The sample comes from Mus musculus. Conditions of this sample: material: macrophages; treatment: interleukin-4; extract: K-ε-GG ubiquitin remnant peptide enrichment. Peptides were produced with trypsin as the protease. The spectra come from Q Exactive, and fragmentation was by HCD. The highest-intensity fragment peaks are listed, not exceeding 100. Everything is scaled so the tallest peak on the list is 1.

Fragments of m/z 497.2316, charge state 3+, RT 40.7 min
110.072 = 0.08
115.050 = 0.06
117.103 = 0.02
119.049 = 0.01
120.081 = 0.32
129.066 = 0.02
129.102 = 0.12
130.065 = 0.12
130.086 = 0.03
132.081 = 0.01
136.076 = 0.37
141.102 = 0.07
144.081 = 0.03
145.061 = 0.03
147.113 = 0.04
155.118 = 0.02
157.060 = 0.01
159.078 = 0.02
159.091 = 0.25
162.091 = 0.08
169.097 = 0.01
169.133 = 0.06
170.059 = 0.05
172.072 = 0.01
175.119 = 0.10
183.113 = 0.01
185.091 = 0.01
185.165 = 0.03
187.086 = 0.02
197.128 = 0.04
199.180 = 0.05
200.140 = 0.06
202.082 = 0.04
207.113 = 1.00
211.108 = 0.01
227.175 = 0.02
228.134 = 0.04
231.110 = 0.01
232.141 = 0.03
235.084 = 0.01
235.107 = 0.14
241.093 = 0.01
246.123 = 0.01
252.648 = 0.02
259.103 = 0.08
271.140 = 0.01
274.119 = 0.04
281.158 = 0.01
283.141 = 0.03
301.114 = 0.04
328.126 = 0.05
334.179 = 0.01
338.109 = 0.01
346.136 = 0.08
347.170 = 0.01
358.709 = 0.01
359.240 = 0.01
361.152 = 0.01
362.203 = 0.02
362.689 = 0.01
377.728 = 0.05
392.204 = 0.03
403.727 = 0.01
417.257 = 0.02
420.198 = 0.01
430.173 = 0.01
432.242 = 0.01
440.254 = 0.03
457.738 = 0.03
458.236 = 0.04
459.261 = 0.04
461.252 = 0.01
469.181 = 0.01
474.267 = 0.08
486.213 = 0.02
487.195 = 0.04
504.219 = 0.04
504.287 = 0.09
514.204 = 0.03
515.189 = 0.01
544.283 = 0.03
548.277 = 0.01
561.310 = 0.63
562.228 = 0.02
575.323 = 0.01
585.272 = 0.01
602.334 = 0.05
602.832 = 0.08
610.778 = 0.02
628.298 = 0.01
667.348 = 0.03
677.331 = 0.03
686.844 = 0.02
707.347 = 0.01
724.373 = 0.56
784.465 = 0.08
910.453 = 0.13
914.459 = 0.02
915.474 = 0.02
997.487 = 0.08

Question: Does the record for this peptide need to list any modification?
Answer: Yes, the peptide is modified: a diglycine remnant of ubiquitin on K11.

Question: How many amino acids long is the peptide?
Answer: Its length is 12 residues.

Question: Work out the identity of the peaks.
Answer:
- y1 +R, 175.119
- y2 +K(+114.04), 417.257
- y3 +S, 504.287
- y3^2, 252.648
- y4 +G, 561.310
- y4^2, 281.158
- y5 +Y, 724.373
- y5^2, 362.689
- y6 +W, 910.453
- y7 +S, 997.487
- y10^2 +SGN, 628.298
- b2 +SF, 235.107
- y4-NH3, 544.283
- y5-NH3, 707.347
- b4-H2O, 361.152
- b6-H2O, 562.228
- a2, 207.113
- int. SG, 145.061
- int. GN, 172.072
- int. NS, 202.082
- int. SGN-H2O, 241.093
- int. SW-CO, 246.123
- int. SGN, 259.103
- int. SW, 274.119
- int. SGNS, 346.136
- Imm-F, 120.081
- Imm-Y, 136.076
- Imm-W, 159.091

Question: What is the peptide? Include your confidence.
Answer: SFSGNSWYGSK(+114.04)R
Certainty: very strong

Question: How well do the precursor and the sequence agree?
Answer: Computed m/z 497.2321, giving -1.1 ppm error.